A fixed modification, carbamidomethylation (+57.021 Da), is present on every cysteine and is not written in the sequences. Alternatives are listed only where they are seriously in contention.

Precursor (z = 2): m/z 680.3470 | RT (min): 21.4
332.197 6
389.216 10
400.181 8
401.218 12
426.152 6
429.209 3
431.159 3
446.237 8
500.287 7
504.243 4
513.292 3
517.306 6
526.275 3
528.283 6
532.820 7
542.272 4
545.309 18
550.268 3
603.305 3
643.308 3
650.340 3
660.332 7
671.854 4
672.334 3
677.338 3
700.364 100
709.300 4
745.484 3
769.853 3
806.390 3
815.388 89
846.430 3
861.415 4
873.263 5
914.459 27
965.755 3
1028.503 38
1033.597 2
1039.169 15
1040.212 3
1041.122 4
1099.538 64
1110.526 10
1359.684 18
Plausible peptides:
#1 FLANVDPVDVDR: very high
Theoretical neutral mass: 1358.6830 Da | Error: -2.6 ppm | Intensity explained: 77% | Bond coverage: 8 of 11 | Observed mass: 1358.679 Da
Labelled peaks: y(3) = 389.216 | y(4) = 504.243 | y(5) = 603.305 | y(6) = 700.364 | y(7) = 815.388 | y(8) = 914.459 | y(9) = 1028.503 | y(10) = 1099.538 | y(10)²⁺ = 550.268 | b(3) = 332.197 | b(4) = 446.237 | b(5) = 545.309 | b(6) = 660.332 | b(4)-NH3 = 429.209 | b(5)-NH3 = 528.283 | b(6)-NH3 = 643.308 | precursor = 1359.684 | internal ANVD = 400.181

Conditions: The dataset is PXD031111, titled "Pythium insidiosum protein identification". The specimen is from Pythium sp. PV So7. Experimental condition: strain: Pi-S; material: cell-free culture filtrate; medium: Sabouraud dextrose broth; time: 7 days; treatment: 37 °C (body temperature). Peptides were produced with trypsin as the protease. The instrument in this experiment was Bruker Daltonics micrOTOF series.